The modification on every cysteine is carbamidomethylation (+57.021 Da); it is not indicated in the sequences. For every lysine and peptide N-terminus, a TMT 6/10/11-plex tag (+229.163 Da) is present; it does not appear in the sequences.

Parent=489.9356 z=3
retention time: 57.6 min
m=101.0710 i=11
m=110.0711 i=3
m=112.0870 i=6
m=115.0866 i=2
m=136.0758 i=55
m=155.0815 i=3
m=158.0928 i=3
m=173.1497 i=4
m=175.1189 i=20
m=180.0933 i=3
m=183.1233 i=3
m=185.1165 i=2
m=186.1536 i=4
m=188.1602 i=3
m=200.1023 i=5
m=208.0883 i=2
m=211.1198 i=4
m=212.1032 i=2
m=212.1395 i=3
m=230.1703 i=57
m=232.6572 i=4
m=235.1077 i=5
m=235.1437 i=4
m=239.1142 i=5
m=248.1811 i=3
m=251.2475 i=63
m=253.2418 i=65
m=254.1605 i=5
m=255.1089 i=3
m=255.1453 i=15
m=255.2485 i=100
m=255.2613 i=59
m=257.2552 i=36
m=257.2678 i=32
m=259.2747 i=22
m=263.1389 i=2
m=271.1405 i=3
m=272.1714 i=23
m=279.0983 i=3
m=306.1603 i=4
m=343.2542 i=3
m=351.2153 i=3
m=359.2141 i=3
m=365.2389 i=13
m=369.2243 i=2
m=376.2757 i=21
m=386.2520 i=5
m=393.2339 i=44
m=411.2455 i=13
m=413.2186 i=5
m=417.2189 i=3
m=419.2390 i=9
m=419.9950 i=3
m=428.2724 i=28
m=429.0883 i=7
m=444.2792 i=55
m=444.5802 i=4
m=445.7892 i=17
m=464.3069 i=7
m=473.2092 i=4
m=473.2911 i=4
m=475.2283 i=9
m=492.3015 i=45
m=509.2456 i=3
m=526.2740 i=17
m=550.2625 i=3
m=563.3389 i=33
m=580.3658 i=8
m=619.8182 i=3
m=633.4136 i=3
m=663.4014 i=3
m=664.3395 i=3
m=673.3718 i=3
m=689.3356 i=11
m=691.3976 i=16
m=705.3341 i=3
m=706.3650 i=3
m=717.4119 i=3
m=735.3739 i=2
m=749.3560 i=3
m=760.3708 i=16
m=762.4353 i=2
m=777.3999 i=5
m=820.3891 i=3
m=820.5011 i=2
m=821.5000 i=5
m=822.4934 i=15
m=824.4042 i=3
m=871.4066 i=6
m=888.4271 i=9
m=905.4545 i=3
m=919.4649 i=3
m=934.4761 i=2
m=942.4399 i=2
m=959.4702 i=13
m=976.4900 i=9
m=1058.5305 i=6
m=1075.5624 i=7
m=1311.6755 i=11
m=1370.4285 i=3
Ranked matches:
1) YVAQAYDRPR	high, 99%
Mods: only the fixed ones
Theoretical neutral mass: 1466.7833 Da
Error: +1.1 ppm
Matched intensity: 42%
Source protein: Heat shock protein 75 kDa, mitochondrial (A0A3Q2FGD8)
Location: 279-288
Protein's organism: Cyprinodon variegatus
Precursor neutral mass: 1466.785 Da
Stretches of unproven order: Y6-D7
Interpreted peaks:
y1	175.1189
y2	272.1714
y3	428.2724
y5	706.3650
y6	777.3999
y7	905.4545
y8	976.4900
y9	1075.5624
b1	393.2339
b2	492.3015
b3	563.3389
b4	691.3976
b5	762.4353
y1-NH3	158.0928
y2-H2O	254.1605
y2-NH3	255.1453
y3-NH3	411.2455
y4-NH3	526.2740
y5-NH3	689.3356
y6-NH3	760.3708
y7-NH3	888.4271
y8-NH3	959.4702
y9-NH3	1058.5305
a1	365.2389
a2	464.3069
a4	663.4014
int. AQA	271.1405
imm(Q)	101.0710
imm(R-NH3)	112.0870
imm(Y)	136.0758
tag ion	230.1703

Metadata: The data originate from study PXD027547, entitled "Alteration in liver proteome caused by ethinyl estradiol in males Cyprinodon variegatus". This one is from Cyprinodon variegatus. Conditions of this sample: run type: fraction series; material: liver; sex: male; TMT mix: 5 ethinyl estradiol 100 ng/L pools and 5 solvent control (DMSO) pools; time: 7 days exposure. The peptides result from digestion with trypsin. The spectra were recorded on LTQ Orbitrap Elite.